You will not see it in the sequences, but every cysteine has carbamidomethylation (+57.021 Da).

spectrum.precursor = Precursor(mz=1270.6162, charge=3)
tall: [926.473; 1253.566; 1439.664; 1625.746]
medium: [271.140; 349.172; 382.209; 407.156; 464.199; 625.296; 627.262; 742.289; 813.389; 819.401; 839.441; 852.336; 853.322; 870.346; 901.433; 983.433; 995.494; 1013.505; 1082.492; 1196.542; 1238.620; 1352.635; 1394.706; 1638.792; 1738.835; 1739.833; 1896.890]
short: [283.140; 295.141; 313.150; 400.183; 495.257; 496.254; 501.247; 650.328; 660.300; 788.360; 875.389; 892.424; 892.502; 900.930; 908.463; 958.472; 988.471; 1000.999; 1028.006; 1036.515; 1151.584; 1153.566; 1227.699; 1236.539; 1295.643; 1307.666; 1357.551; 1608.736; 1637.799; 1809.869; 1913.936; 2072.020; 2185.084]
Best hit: SPQSLHYISPQGVNEYLSAIWSVGNVIQDYDSDK, 99%
Chemical formula: C170H253N43O57
Mass error: +1.2 ppm
Bond coverage: 26 of 33
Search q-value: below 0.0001
Order taken from the database: S1-Q3, L5-H6, P10-Q11, N14-E15, S32-K34
Labelled peaks: 271.140 int GVN, 283.140 int PQG, 295.141 b3-H2O, 313.150 b3, 349.172 y3, 382.209 int PQGV, 400.183 b4, 407.156 int NEY, 464.199 y4, 495.257 b5-H2O, 496.254 int PQGVN, 501.247 int SLHY, 625.296 int PQGVNE, 627.262 y5, 650.328 b6, 742.289 y6, 813.389 b7, 819.401 b15(2+), 852.336 y7-H2O, 853.322 y7-NH3, 870.346 y7, 892.424 b16-NH3(2+), 900.930 b16(2+), 901.433 b16(2+) isotope, 908.463 b8-H2O, 926.473 b8, 983.433 y8, 995.494 b9-H2O, 1000.999 b18(2+), 1013.505 b9, 1028.006 b19-NH3(2+), 1036.515 b19(2+), 1082.492 y9, 1196.542 y10, 1236.539 y11-NH3, 1238.620 b11, 1253.566 y11, 1295.643 b12, 1352.635 y12, 1394.706 b13, 1439.664 y13, 1625.746 y14, 1637.799 b15, 1638.792 b15 isotope, 1738.835 y15, 1739.833 y15 isotope, 1809.869 y16, 1896.890 y17, 1913.936 b17, 2072.020 b19, 2185.084 b20

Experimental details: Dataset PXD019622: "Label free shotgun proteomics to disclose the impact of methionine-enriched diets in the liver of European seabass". Species sampled: Dicentrarchus labrax. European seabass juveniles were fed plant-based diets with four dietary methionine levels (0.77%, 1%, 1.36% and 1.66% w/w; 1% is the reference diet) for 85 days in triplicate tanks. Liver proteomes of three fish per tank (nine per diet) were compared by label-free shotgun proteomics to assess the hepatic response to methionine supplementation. The sample: material: liver; time: 85 days of feeding. Cleavage enzyme: trypsin. Note that the instrument was Q Exactive.